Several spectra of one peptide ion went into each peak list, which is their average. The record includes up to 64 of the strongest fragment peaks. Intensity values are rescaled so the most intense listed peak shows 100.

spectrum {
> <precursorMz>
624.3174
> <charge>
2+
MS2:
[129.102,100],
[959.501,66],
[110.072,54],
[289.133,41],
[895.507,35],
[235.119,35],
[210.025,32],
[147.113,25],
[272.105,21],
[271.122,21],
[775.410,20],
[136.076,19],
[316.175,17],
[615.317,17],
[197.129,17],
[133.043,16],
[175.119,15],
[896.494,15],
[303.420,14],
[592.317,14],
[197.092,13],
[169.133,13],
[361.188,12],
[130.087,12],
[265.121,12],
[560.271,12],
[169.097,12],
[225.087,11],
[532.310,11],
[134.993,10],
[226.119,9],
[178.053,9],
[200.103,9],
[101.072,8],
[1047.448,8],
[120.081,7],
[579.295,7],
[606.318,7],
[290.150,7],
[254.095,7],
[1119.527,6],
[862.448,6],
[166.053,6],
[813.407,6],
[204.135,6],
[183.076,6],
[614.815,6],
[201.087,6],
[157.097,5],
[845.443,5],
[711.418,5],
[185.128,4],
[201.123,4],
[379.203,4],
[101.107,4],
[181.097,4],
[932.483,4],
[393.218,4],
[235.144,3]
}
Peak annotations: 147.113 (y1+ +K); 393.218 (y3+ +M[+15.9949]V); 579.295 (y4+ +W); 775.410 (y6+ +PV); 862.448 (y7+ +S); 959.501 (y8+ +P); 1119.527 (y9+ +C[+57.0215]); 560.271 (y9++); 289.133 (b2+ +KC[+57.0215]); 129.102 (y1-H2O+); 130.087 (y1-NH3+); 711.418 (y6-CH4SO+); 895.507 (y8-CH4SO+); 271.122 (b2-H2O+); 272.105 (b2-NH3+); 101.107 (a1+); 592.317 (prec-CH4SO++); 615.317 (prec-H2O++); 133.043 (immonium C(cam))
Sequences that fit:
1. KC[+57.0215]PSPVWM[+15.9949]VK | 0.99
Mods: carbamidomethylation on C2 and oxidation on M8 | Chemical formula: C56H90N14O14S2 | Monoisotopic mass: 1246.6202 Da | Explained intensity: 49% | Bond coverage: 7 of 9 | Taxon: Escherichia coli | Stretches of unproven order: P5-V6, M8-V9

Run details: Origin (species): Escherichia coli. The experiment used HCD for fragmentation.